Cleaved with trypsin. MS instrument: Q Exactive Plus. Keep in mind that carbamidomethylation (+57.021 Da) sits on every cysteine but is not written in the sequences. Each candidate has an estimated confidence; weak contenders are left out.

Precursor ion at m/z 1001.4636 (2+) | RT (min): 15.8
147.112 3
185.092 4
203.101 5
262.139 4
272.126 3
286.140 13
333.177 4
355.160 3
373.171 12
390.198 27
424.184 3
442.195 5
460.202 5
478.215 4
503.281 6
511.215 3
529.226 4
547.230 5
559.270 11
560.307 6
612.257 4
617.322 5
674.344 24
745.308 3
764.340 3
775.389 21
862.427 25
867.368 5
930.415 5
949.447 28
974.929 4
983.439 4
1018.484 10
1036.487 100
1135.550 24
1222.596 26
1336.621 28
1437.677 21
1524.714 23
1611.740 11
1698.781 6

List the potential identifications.
TTTSSSTNSVSSSTGGGLGADK, probability 99%

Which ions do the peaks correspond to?
147.112,y_1
185.092,b_2-18
203.101,b_2
262.139,y_2
286.140,b_3-18
333.177,y_3
373.171,b_4-18
390.198,y_4
460.202,b_5-18
478.215,b_5
503.281,y_5
547.230,b_6-18
559.270,y_13-18(2+)
560.307,y_6
617.322,y_7
674.344,y_8
775.389,y_9
862.427,y_10
867.368,b_9
949.447,y_11
1018.484,y_12-18
1036.487,y_12
1135.550,y_13
1222.596,y_14
1336.621,y_15
1437.677,y_16
1524.714,y_17
1611.740,y_18
1698.781,y_19

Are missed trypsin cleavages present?
It has none.

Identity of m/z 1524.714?
m/z: 1524.714 | Ion: y_17 | Description: the last 17 residues (STNSVSSSTGGGLGADK), charge 1+

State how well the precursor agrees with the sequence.
We calculate m/z 1001.4640, so the error is -0.4 ppm.